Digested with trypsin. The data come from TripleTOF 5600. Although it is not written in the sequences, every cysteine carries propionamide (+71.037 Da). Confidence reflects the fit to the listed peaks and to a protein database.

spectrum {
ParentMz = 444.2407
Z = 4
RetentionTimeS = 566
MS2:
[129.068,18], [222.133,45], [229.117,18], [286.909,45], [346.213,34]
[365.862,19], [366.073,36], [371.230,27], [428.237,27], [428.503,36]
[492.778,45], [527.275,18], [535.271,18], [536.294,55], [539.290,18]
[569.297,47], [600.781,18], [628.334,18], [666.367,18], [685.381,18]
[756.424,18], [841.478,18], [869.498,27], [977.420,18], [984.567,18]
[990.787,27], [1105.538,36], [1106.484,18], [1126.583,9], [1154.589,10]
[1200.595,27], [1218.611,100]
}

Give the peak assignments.
346.213 → y3 +AQK
222.133 → y4^2+ +P
371.230 → b3 +KLE
685.381 → b6 +KGE
756.424 → b7 +A
869.498 → b8 +I
492.778 → b9^2+ +D
536.294 → b10^2+ +S
1218.611 → b11 +M(+15.99)
527.275 → b10-H2O^2+
1200.595 → b11-H2O
229.117 → int ID

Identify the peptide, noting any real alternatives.
KLEKGEAIDSM(+15.99)IPAQK
Match probability: 99%
Alternatives: -

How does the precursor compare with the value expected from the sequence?
The theoretical value, m/z 444.2408, yields a relative error of -0.3 ppm.

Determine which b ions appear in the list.
b3, b6, b7, b8, b9, b10 and b11.